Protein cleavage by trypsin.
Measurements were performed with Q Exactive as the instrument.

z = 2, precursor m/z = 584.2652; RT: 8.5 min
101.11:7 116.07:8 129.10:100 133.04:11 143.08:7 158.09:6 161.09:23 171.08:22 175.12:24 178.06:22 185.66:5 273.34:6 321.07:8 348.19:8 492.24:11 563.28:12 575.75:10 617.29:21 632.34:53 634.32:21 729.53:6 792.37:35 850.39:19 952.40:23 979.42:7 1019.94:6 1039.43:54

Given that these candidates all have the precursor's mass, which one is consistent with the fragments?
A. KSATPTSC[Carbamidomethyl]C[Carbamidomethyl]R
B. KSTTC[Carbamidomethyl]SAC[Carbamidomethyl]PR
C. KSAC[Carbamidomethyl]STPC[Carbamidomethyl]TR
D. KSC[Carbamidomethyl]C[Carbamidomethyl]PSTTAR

The peptide is KSC[Carbamidomethyl]C[Carbamidomethyl]PSTTAR (D). The b and y ion matches total 3 for A, 3 for B, 3 for C and 5 for D.

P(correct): 99%
Matched peaks:
mz,ion
101.11,a1
133.04,Imm-C(cam)
158.09,y1-NH3
175.12,y1
575.75,parent-NH3++
632.34,y6
792.37,y7
952.40,y8
1039.43,y9